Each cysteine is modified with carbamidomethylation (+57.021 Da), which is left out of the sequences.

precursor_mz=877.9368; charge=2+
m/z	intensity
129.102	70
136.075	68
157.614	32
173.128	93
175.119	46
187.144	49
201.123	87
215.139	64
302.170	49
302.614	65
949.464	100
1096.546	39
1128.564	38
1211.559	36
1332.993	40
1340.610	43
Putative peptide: TVTLEDFPWFEGSVK - 0.90
PTMs: none; Chemical formula: C83H119N17O25; Precursor mass error: +1.6 ppm; Bond coverage: 6 of 14; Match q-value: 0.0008; Observed mass: 1753.859 Da; Residues the ladder does not order: T1-V2, P8-K15
Matched peaks: {"y8": 949.464, "a2": 173.128, "b2": 201.123, "y1-H2O": 129.102, "TL internal": 215.139, "TL-CO internal": 187.144, "b3": 302.170, "y11": 1340.610, "y9": 1096.546, "y10": 1211.559}

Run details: This sample is of Aspergillus brasiliensis CBS 101740 origin. Sample conditions: strain: CBS 101740; material: conidia; treatment: untreated control; dose: 0 J/cm2. Proteolysis: trypsin. Note that the instrument was Q Exactive HF.